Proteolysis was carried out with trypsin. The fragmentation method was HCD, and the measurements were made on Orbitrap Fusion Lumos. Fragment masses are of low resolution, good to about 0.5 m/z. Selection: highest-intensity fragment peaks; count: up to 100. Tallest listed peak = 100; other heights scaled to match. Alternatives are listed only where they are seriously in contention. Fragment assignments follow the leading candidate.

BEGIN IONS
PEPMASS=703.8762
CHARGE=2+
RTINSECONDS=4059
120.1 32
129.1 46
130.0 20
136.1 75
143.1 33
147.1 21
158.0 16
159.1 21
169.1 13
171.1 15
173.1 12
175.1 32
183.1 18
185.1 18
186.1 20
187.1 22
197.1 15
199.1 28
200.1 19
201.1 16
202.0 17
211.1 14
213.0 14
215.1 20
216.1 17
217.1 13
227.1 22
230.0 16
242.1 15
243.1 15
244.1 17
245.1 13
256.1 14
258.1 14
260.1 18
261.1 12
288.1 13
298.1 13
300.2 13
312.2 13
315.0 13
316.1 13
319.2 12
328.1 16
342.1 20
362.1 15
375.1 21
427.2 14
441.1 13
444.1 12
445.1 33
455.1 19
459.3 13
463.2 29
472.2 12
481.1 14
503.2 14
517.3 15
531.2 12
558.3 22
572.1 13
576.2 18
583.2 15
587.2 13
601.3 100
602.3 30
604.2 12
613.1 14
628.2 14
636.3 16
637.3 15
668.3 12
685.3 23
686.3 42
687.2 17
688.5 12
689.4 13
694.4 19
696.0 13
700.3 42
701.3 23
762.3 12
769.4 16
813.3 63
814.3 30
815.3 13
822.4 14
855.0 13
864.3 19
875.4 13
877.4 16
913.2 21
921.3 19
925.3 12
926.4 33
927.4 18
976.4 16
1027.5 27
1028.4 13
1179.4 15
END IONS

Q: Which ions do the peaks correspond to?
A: 147.1 y1, 260.1 y2, 375.1 y3, 601.3 y5, 700.3 y6, 813.3 y7, 926.4 y8, 1027.5 y9, 481.1 b4, 129.1 y1-H2O, 242.1 y2-H2O, 199.1 b2-H2O, 362.1 b3-H2O, 463.2 b4-H2O, 576.2 b5-H2O, 136.1 imm. Y, 602.3 y5 isotope, 701.3 y6 isotope, 814.3 y7 isotope, 927.4 y8 isotope, 1028.4 y9 isotope

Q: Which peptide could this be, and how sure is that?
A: {"ESYTIIVPEDLK": 0.99}

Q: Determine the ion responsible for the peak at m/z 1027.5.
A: m/z 1027.5 = y9; the last 9 residues (TIIVPEDLK), charge 1+.